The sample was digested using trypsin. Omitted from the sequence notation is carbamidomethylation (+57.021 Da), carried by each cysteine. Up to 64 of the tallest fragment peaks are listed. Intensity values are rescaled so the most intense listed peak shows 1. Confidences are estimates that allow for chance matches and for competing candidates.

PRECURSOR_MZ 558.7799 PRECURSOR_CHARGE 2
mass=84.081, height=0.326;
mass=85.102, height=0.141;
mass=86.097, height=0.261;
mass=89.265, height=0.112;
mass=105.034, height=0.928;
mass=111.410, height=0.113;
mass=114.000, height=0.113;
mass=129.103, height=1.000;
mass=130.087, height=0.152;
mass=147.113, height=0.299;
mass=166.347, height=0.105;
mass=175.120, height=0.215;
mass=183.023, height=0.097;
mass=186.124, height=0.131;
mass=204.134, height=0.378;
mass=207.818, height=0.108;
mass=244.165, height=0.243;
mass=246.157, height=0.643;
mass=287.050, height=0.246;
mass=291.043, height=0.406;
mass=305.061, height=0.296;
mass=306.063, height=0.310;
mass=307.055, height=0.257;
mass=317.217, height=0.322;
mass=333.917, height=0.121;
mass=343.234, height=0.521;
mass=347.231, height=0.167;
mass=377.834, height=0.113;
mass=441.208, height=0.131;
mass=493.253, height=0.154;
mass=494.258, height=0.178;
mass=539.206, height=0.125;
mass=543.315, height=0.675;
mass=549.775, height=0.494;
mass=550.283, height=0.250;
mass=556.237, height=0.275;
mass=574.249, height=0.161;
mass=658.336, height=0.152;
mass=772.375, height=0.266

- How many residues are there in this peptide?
  10 residues.

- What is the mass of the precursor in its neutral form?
  It is 1115.545 Da, since (m/z − 1.00728) × 2 gives that value.

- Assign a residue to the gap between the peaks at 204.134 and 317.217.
  A gap of 113.083 fits leucine or isoleucine (L/I), residue mass 113.084.

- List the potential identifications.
  ESKNDPELGK, 0.99

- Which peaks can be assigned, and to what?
  immonium K-NH3 84.081
immonium L/I 86.097
y1-H2O 129.103
y1-NH3 130.087
y1 147.113
y2-H2O 186.124
y2 204.134
y3 317.217
b4-H2O 441.208
y9^2 494.258
y5 543.315
precursor-H2O^2 549.775
b5-H2O 556.237
b5 574.249
y6 658.336
y7 772.375